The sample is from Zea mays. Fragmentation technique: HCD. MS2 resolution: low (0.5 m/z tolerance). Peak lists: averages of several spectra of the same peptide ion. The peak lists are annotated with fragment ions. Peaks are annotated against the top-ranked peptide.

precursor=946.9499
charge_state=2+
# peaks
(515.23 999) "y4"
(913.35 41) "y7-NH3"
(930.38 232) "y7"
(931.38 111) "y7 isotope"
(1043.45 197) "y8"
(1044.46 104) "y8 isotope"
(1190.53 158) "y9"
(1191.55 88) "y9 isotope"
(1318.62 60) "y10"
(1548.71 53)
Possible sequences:
1) VFVNDQFLNWDPENR [good]
Modifications: none; Calculated monoisotopic mass: 1891.8853 Da; Matched intensity: 97%; Cleavages seen: 5 of 14